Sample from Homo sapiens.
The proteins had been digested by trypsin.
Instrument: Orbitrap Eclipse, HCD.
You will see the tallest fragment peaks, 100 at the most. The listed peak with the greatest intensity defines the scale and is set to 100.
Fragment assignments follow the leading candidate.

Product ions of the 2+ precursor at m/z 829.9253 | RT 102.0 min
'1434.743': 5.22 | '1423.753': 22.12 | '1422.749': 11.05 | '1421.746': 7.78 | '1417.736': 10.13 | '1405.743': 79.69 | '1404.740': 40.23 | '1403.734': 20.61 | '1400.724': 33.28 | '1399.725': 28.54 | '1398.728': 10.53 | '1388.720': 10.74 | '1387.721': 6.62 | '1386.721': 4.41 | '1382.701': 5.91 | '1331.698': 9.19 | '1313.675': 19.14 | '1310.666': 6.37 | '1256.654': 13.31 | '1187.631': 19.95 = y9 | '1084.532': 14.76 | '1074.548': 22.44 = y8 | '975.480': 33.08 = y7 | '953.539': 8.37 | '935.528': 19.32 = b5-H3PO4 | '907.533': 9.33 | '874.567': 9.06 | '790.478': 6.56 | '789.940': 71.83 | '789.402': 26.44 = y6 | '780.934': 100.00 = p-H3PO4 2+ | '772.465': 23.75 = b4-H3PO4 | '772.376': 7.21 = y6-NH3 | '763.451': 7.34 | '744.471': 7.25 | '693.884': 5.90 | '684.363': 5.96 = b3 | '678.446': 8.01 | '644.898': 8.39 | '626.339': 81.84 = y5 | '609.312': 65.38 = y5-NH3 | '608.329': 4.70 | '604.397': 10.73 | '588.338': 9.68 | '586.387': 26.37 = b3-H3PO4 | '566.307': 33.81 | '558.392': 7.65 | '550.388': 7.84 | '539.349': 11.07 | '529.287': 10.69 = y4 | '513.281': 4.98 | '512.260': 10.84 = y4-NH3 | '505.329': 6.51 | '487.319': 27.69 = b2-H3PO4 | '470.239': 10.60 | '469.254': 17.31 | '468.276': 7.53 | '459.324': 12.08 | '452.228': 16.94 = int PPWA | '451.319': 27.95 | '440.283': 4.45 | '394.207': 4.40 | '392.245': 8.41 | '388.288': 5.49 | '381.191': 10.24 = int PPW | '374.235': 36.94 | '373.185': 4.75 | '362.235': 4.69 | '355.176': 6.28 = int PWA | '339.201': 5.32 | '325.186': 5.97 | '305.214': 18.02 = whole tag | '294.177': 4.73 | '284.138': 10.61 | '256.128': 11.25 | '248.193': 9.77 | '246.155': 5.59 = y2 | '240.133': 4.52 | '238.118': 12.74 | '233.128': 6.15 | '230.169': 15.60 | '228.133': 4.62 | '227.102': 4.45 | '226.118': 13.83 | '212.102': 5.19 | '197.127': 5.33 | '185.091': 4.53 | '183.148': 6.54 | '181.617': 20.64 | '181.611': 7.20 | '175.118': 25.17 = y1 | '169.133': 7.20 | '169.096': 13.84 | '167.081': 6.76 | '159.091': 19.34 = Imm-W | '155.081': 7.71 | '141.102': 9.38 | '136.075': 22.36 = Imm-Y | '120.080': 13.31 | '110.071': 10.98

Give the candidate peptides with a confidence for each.
[TMTpro]-S[Phospho]IVWYPPWAR [99%]

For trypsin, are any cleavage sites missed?
No site was missed.

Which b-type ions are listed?
b3.

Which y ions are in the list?
y1, y2, y4, y5, y6, y7, y8 and y9.

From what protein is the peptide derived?
Armadillo repeat-containing X-linked protein 3 (ARMCX3, Q9UH62), residues 72 to 81.